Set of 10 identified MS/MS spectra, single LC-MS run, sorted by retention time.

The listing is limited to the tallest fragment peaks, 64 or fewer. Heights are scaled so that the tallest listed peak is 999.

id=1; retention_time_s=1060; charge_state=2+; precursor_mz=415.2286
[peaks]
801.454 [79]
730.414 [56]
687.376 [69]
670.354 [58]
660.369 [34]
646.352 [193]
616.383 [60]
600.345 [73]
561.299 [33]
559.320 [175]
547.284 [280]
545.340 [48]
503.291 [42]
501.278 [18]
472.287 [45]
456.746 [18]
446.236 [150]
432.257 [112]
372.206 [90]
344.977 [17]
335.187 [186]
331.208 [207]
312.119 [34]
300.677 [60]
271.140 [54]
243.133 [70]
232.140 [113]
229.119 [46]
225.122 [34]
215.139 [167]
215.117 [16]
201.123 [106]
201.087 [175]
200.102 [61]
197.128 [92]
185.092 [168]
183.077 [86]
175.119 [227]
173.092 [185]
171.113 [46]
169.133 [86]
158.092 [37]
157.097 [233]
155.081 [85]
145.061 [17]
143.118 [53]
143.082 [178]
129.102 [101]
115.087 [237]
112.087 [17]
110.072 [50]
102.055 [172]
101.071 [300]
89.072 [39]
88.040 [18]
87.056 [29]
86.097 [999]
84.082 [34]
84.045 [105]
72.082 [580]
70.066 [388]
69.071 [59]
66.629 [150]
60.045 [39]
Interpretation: AAQLDVGR, confident, 99%
Modified residues: none; Chemical formula: C34H60N12O12; Intensity explained: 55%; Protein's organism: Myxococcus xanthus; Residues the ladder does not order: none
Ion assignments:
m/z 86.10: immonium L/I
m/z 72.08: immonium V
m/z 101.07: immonium Q
m/z 115.09: a2
m/z 157.10: internal-VG
m/z 175.12: y1
m/z 331.21: y3
m/z 335.19: y6-H2O++
m/z 143.08: b2
m/z 559.32: y5
m/z 446.24: y4
m/z 232.14: y2
m/z 201.12: internal-LD-CO
m/z 84.05: immonium Q-NH3
m/z 129.10: internal-VG-CO
m/z 687.38: y6
m/z 200.10: internal-AQ
m/z 670.35: y6-NH3
m/z 271.14: b3
m/z 229.12: internal-LD
m/z 158.09: y1-NH3
m/z 88.04: immonium D
m/z 112.09: immonium R-NH3
m/z 215.12: y2-NH3

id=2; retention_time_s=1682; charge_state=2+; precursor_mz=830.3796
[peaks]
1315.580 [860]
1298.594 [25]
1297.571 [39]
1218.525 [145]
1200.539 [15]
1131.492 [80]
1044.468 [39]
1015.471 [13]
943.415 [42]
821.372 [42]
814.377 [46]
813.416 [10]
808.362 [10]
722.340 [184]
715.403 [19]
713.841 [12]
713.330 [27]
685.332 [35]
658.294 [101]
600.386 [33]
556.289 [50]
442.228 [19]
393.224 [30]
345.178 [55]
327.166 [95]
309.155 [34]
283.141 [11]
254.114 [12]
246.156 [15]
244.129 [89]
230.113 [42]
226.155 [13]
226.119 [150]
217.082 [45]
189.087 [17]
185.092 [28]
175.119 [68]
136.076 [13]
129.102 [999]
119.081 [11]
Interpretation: TDKPSSTEEEYFAR, confident, 99%
Modified residues: none; Chemical formula: C71H106N18O28; Intensity explained: 61%; Protein's organism: Myxococcus xanthus; Residues the ladder does not order: T1-D2
Ion assignments:
m/z 1315.58: y11
m/z 722.34: y12++
m/z 1218.53: y10
m/z 658.29: y11++
m/z 327.17: b3-H2O
m/z 244.13: internal-DK
m/z 1131.49: y9
m/z 175.12: y1
m/z 345.18: b3
m/z 556.29: y4
m/z 814.38: y6
m/z 217.08: b2
m/z 943.42: y7
m/z 821.37: prec-H2O++
m/z 1044.47: y8
m/z 1297.57: y11-H2O
m/z 685.33: y5
m/z 393.22: y3
m/z 185.09: internal-PS
m/z 713.33: y12-H2O++
m/z 442.23: b4
m/z 189.09: a2
m/z 246.16: y2
m/z 136.08: immonium Y
m/z 226.16: internal-KP

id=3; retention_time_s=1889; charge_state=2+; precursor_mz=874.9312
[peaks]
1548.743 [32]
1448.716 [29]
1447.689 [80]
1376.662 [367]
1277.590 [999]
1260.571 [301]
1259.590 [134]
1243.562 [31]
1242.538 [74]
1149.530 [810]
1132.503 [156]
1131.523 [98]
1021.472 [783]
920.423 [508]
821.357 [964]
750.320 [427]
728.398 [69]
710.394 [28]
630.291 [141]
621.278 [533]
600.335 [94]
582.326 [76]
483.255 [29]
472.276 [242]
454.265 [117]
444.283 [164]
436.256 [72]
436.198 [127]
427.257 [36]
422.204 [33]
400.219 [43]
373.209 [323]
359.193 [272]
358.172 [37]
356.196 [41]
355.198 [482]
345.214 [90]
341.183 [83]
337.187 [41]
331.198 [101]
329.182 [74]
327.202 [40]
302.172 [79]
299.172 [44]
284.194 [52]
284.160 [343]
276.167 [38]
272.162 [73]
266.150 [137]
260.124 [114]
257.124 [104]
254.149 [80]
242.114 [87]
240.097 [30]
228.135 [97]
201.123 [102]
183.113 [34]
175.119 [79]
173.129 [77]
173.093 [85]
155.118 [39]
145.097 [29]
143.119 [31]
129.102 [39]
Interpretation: LSTAVQQTVAEGQC[+57.0215]TR, confident, 99%
Modified residues: carbamidomethylation on C14; Chemical formula: C70H121N23O27S; Intensity explained: 91%; Protein's organism: Myxococcus xanthus; Residues the ladder does not order: L1-S2, G12-Q13
Ion assignments:
m/z 1277.59: y11
m/z 821.36: y7
m/z 1149.53: y10
m/z 1021.47: y9
m/z 621.28: y5
m/z 920.42: y8
m/z 355.20: b4-H2O
m/z 750.32: y6
m/z 1376.66: y12
m/z 284.16: b3-H2O
m/z 373.21: b4
m/z 1260.57: y11-NH3
m/z 359.19: internal-STAV
m/z 472.28: b5
m/z 444.28: a5
m/z 1132.50: y10-NH3
m/z 630.29: y11-H2O++
m/z 1259.59: y11-H2O
m/z 436.20: y3
m/z 454.27: b5-H2O
m/z 260.12: internal-STA
m/z 257.12: internal-QQ
m/z 201.12: b2
m/z 1131.52: y10-H2O
m/z 228.14: internal-VQ
m/z 600.34: b6
m/z 345.21: a4
m/z 242.11: internal-STA-H2O
m/z 173.09: internal-TA
m/z 1447.69: y13
m/z 254.15: internal-TAV-H2O
m/z 302.17: b3
m/z 175.12: y1
m/z 173.13: a2
m/z 582.33: b6-H2O
m/z 329.18: internal-QTV
m/z 272.16: internal-TAV
m/z 728.40: b7
m/z 299.17: internal-AVQ
m/z 400.22: internal-TAVQ
m/z 276.17: y2
m/z 358.17: internal-QQT
m/z 183.11: b2-H2O
m/z 1548.74: y14
m/z 145.10: internal-TA-CO

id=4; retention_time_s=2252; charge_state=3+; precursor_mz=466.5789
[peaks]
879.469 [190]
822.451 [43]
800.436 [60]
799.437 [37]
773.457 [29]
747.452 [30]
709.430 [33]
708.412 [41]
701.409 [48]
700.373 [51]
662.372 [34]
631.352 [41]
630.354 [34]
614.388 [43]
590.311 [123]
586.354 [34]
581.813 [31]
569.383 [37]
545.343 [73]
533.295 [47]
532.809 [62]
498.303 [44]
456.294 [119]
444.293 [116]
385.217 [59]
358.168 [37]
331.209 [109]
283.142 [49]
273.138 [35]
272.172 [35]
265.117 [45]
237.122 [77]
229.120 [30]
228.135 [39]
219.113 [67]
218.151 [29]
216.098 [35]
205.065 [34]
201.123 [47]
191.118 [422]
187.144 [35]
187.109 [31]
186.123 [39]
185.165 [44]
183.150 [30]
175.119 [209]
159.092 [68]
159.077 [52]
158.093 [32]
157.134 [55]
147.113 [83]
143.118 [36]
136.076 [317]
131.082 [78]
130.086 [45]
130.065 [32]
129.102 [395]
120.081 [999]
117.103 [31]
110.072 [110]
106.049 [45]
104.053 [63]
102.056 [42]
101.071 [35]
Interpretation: AFDGKGNYTLGVR, confident, 99%
Modified residues: none; Chemical formula: C62H96N18O19; Intensity explained: 52%; Protein's organism: Myxococcus xanthus; Residues the ladder does not order: A1-F2, D3-K5, N7-Y8, G11-V12
Ion assignments:
m/z 120.08: immonium F
m/z 191.12: a2
m/z 136.08: immonium Y
m/z 175.12: y1
m/z 879.47: y8
m/z 590.31: y11++
m/z 444.29: y4
m/z 331.21: y3
m/z 237.12: internal-YT-CO
m/z 545.34: y5
m/z 219.11: b2
m/z 265.12: internal-YT
m/z 822.45: y7
m/z 186.12: internal-GK
m/z 158.09: y1-NH3

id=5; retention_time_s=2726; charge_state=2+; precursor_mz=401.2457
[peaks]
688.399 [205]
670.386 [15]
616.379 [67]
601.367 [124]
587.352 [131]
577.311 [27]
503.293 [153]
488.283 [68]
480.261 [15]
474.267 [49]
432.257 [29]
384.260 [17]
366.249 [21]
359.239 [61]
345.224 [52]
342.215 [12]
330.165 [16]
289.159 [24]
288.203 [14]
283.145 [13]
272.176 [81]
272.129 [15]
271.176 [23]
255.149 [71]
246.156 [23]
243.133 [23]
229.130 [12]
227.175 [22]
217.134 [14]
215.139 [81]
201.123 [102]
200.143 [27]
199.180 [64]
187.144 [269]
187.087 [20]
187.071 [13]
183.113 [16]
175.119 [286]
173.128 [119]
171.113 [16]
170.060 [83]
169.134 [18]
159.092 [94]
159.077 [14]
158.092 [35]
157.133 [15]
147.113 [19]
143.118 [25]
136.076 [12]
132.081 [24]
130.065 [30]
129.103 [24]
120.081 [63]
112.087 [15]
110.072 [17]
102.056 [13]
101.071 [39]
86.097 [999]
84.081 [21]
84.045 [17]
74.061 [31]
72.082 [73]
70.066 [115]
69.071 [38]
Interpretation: ISLELAR, probable, 90%; TLLEGLR, unlikely, 5%
Different peptides fit this precursor.
Modified residues: none; Chemical formula: C35H64N10O11; Intensity explained: 53%; Residues the ladder does not order: none
Ion assignments for the first candidate:
m/z 86.10: immonium L/I
m/z 175.12: y1
m/z 688.40: y6
m/z 601.37: y5
m/z 173.13: a2
m/z 201.12: b2
m/z 215.14: internal-LE-CO
m/z 488.28: y4
m/z 359.24: y3
m/z 158.09: y1-NH3
m/z 243.13: internal-LE
m/z 246.16: y2
m/z 84.05: immonium E-H2O
m/z 330.17: internal-SLE
m/z 183.11: b2-H2O
m/z 670.39: y6-H2O
m/z 112.09: immonium R-NH3
m/z 102.06: immonium E
m/z 342.22: y3-NH3
m/z 229.13: y2-NH3

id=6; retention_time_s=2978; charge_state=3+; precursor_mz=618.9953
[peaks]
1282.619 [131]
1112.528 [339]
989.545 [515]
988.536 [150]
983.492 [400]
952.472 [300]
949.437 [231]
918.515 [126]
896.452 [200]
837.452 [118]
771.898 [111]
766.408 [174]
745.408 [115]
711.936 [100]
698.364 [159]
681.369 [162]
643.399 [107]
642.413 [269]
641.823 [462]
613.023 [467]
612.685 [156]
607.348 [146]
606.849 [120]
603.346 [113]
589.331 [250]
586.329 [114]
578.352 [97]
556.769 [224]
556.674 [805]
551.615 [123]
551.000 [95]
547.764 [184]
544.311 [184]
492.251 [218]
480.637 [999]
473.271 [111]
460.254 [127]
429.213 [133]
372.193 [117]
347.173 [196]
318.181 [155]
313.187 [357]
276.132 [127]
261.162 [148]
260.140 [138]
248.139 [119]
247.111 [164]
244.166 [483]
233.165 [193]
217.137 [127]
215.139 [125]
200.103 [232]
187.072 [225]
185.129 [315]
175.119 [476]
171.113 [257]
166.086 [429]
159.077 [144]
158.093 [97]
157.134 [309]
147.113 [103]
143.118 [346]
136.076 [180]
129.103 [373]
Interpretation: IAQFLGIESGSAHAASAPK, confident, 99%
Modified residues: none; Chemical formula: C82H131N23O26; Intensity explained: 35%; Protein's organism: Myxococcus xanthus; Residues the ladder does not order: I1-A2, G6-I7, G10-A12, A15-A17
Ion assignments:
m/z 244.17: y2
m/z 641.82: y14++
m/z 983.49: y11
m/z 129.10: y1-H2O
m/z 313.19: b3
m/z 1112.53: y12
m/z 185.13: b2
m/z 157.13: a2
m/z 556.77: y12++
m/z 492.25: y11++
m/z 896.45: y10
m/z 347.17: internal-AQF
m/z 544.31: y6
m/z 547.76: y12-H2O++
m/z 681.37: y7
m/z 698.36: y15++
m/z 318.18: internal-FLG
m/z 460.25: b4
m/z 473.27: y5
m/z 771.90: y16++
m/z 147.11: y1
Another precursor seems to contribute: DAVDAYSLEVR/2 at m/z 619.31, with y1 175.12, b2 187.07, y5 603.35, y6 766.41, y7 837.45, y8 952.47

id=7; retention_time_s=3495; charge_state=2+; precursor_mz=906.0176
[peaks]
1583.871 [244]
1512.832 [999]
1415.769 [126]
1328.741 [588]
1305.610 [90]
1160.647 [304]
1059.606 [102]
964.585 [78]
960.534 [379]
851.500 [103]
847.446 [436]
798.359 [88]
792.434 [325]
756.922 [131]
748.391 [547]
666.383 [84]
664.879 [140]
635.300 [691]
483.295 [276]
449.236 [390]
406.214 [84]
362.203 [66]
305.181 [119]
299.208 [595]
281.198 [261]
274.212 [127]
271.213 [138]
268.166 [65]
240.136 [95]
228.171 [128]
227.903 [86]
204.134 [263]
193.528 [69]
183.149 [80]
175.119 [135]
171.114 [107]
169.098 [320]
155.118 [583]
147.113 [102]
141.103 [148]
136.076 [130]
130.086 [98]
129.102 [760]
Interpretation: KVAPSPATVLVLGESGTGK, confident, 99%
Modified residues: none; Chemical formula: C80H139N21O26; Intensity explained: 85%; Protein's organism: Myxococcus xanthus; Residues the ladder does not order: K1-V2, P6-A7, G13-E14
Ion assignments:
m/z 1512.83: y16
m/z 129.10: y1-H2O
m/z 635.30: y7
m/z 299.21: b3
m/z 1328.74: y14
m/z 748.39: y8
m/z 847.45: y9
m/z 449.24: y5
m/z 960.53: y10
m/z 792.43: y17++
m/z 169.10: internal-AP
m/z 1160.65: y12
m/z 483.30: b5
m/z 204.13: y2
m/z 281.20: b3-H2O
m/z 1583.87: y17
m/z 141.10: internal-AP-CO
m/z 664.88: y14++
m/z 271.21: a3
m/z 756.92: y16++
m/z 228.17: b2
m/z 1415.77: y15
m/z 305.18: y3
m/z 171.11: internal-VA
m/z 851.50: b9
m/z 1059.61: y11
m/z 147.11: y1
m/z 130.09: y1-NH3
m/z 964.59: b10
m/z 362.20: y4
m/z 268.17: internal-VAP

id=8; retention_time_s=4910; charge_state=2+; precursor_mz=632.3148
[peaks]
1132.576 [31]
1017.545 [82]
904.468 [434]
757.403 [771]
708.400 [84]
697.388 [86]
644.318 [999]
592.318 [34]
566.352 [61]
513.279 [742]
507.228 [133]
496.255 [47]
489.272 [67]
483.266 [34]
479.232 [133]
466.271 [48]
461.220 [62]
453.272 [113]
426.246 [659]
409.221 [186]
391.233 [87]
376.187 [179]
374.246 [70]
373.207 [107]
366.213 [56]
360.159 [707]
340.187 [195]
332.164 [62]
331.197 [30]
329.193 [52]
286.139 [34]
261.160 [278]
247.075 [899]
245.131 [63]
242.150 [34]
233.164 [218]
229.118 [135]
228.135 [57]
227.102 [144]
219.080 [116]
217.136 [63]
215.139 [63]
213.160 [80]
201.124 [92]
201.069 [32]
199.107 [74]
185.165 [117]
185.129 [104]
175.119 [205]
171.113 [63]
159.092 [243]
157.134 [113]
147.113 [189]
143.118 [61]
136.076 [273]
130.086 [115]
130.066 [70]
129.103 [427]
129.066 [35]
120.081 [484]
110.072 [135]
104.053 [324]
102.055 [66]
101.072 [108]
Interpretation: MDLFLMSPPGR, confident, 99%
Modified residues: none; Chemical formula: C56H90N14O15S2; Intensity explained: 69%; Protein's organism: Myxococcus xanthus; Residues the ladder does not order: P9-G10
Ion assignments:
m/z 644.32: y6
m/z 247.08: b2
m/z 757.40: y7
m/z 513.28: y5
m/z 360.16: b3
m/z 426.25: y4
m/z 120.08: immonium F
m/z 904.47: y8
m/z 104.05: immonium M
m/z 261.16: internal-LF
m/z 233.16: internal-LF-CO
m/z 175.12: y1
m/z 409.22: y4-NH3
m/z 376.19: internal-DLF
m/z 229.12: internal-DL
m/z 507.23: b4
m/z 479.23: a4
m/z 219.08: a2
m/z 201.12: internal-DL-CO
m/z 1017.55: y9
m/z 374.25: internal-LFL
m/z 489.27: internal-DLFL
m/z 245.13: internal-LM
m/z 217.14: internal-LM-CO
m/z 332.16: a3
m/z 329.19: y3
m/z 496.26: y5-NH3
m/z 1132.58: y10

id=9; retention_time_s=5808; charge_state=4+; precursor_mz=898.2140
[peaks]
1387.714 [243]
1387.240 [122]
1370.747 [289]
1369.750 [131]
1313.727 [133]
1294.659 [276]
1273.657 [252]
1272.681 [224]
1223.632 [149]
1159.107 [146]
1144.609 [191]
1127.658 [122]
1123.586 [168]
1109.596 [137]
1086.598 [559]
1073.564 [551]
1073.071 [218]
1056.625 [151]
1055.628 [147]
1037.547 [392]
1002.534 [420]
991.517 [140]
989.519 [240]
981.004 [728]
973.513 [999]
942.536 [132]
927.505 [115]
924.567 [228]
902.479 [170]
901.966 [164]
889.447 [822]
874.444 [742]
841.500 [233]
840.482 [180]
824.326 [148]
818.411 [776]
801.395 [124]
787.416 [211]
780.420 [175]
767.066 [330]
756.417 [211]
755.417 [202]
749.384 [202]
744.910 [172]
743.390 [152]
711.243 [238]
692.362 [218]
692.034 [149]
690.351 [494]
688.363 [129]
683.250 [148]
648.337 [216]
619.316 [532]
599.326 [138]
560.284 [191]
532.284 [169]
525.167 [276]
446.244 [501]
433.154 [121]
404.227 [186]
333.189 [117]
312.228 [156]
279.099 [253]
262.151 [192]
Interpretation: AGARPGRPLGDAQQIAQDSAIATAEAALAQASQAASR, confident, 99%
Modified residues: none; Chemical formula: C148H249N51O53; Intensity explained: 48%; Protein's organism: Myxococcus xanthus; Residues the ladder does not order: A1-Q14, Q17-D18, S19-A20, S36-R37
Ion assignments:
m/z 889.45: y9
m/z 818.41: y8
m/z 981.00: b20++
m/z 1073.56: y11
m/z 619.32: y6
m/z 690.35: y7
m/z 1002.53: y10
m/z 1037.55: b21++
m/z 1294.66: b27++
m/z 1273.66: y13
m/z 692.36: b21+++ 13C
m/z 1073.07: b22++
m/z 749.38: b23+++
m/z 262.15: y2
m/z 1144.61: y12
m/z 404.23: y4
m/z 780.42: b16++
m/z 744.91: b15++
m/z 532.28: y5
m/z 1123.59: b23++
m/z 901.97: b18++
m/z 692.03: b21+++
m/z 1223.63: b25++
m/z 1159.11: b24++
m/z 688.36: b14++
m/z 801.40: y8-NH3
m/z 333.19: y3
Another precursor seems to contribute: YDMDWIVSNLNPAMK/2 at m/z 898.92, with b2 279.10, y4 446.24, b4 525.17, y5 560.28, b5 711.24, y7 787.42, b6 824.33, y8 874.44, y9 973.51, y10 1086.60, y11 1272.68, y12 1387.71

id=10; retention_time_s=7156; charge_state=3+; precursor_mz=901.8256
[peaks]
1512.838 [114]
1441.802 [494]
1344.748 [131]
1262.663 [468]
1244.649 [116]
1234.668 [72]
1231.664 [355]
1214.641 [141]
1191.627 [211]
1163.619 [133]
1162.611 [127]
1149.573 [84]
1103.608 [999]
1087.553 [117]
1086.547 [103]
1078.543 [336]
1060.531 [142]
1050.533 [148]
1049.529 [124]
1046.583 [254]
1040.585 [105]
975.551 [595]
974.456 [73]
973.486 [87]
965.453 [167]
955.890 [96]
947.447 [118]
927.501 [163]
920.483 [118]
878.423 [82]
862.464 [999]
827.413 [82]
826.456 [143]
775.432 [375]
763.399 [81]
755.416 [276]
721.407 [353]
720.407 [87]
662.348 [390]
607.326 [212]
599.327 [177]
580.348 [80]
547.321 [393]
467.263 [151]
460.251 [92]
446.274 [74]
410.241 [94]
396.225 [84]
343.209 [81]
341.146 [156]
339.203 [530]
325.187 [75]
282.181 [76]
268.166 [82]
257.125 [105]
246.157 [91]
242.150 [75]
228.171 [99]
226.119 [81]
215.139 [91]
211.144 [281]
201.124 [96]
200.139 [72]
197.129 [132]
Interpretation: AKFSDTIDSIIAPLQGALSLDTSIAR, confident, 99%
Modified residues: none; Chemical formula: C119H199N31O40; Intensity explained: 77%; Protein's organism: Myxococcus xanthus; Residues the ladder does not order: A1-K2, F3-I7, S23-I24, A25-R26
Ion assignments:
m/z 1103.61: y11
m/z 862.46: y8
m/z 975.55: y9
m/z 339.20: internal-PLQ
m/z 1441.80: y14
m/z 1262.66: b12
m/z 547.32: y5
m/z 662.35: y6
m/z 775.43: y7
m/z 1231.66: y12
m/z 721.41: y14++
m/z 1078.54: b10
m/z 211.14: internal-PL
m/z 1046.58: y10
m/z 607.33: y12-H2O++
m/z 1191.63: b11
m/z 965.45: b9
m/z 467.26: internal-PLQGA
m/z 1060.53: b10-H2O
m/z 1214.64: y12-NH3
m/z 197.13: internal-TI-H2O
m/z 1344.75: y13
m/z 947.45: b9-H2O
m/z 1244.65: b12-H2O
m/z 1512.84: y15
m/z 257.13: internal-QGA
m/z 201.12: internal-SI
m/z 410.24: internal-APLQ
m/z 215.14: internal-TI
m/z 246.16: y2
m/z 396.23: internal-PLQG
m/z 878.42: b8
m/z 763.40: b7
m/z 580.35: internal-PLQGAL
m/z 282.18: internal-IAP
m/z 242.15: internal-LQ
m/z 446.27: y4
m/z 1234.67: a12
m/z 200.14: b2

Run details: The biological material was derived from Myxococcus xanthus DK 1622. The sample: strain: DK1622 derivative. Enzymatic digestion was performed using trypsin. The measurements were made on Q Exactive.